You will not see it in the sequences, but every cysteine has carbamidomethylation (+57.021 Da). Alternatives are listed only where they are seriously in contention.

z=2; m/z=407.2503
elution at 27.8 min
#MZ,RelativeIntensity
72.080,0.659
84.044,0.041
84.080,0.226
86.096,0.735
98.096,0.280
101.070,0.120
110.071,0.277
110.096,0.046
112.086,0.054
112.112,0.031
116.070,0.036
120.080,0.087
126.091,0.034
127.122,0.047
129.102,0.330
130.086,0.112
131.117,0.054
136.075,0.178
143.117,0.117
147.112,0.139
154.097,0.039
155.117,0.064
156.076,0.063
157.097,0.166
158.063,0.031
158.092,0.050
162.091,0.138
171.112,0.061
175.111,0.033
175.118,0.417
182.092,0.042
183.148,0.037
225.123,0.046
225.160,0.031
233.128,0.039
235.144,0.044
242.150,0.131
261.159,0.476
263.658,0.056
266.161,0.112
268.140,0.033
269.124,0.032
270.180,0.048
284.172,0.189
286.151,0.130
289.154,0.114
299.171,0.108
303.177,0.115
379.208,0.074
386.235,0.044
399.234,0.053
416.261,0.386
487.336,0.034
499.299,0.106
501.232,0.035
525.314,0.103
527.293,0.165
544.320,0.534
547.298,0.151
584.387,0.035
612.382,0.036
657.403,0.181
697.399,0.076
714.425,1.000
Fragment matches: 175.118 is y1 | 303.177 is y2 | 416.261 is y3 | 544.320 is y4 | 657.403 is y5 | 714.425 is y6 | 157.097 is b2 | 270.180 is b3 | 158.092 is y1-NH3 | 286.151 is y2-NH3 | 399.234 is y3-NH3 | 527.293 is y4-NH3 | 697.399 is y6-NH3 | 129.102 is a2 | 143.117 is internal-GL-CO | 171.112 is internal-GL | 242.150 is internal-LQ | 299.171 is internal-GLQ | 72.080 is imm V | 84.044 is imm Q-NH3 | 86.096 is imm L/I | 101.070 is imm Q | 112.086 is imm R-NH3
Best candidate: VGLQLQR
Reliability: firm
Competing matches: n/a
Modifications: none; Elemental formula: C35H64N12O10; Calculated monoisotopic mass: 812.4868 Da; Backbone bonds with an ion: 6 of 6; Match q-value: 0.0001; Order not shown by the fragments: none

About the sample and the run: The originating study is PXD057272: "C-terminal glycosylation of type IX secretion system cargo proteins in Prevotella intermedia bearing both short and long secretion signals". Species of origin: Prevotella intermedia ATCC 25611 = DSM 20706. Cleavage enzyme: trypsin. The instrument used was Orbitrap Fusion Lumos.